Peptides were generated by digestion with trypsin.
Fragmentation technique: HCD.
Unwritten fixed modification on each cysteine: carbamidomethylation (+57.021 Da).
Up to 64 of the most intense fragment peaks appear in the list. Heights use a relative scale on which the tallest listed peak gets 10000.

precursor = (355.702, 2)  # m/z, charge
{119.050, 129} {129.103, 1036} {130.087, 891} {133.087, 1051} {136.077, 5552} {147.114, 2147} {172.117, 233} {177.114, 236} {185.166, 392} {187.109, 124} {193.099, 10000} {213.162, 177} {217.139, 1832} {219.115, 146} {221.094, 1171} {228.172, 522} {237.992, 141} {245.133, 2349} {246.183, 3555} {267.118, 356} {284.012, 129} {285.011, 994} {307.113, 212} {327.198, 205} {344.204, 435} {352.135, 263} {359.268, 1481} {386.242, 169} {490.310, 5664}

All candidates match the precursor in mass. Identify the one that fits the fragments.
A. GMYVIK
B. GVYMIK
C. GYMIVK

C = GYMIVK.

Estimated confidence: 0.90
Identified fragments:
ion	m/z
y1-H2O	129.103
y1-NH3	130.087
imm. Y	136.077
y1	147.114
internal-IV-CO	185.166
a2	193.099
internal-IV	213.162
internal-MI-CO	217.139
b2	221.094
y2-H2O	228.172
internal-MI	245.133
y2	246.183
internal-MIV	344.204
b3	352.135
y3	359.268
y4	490.310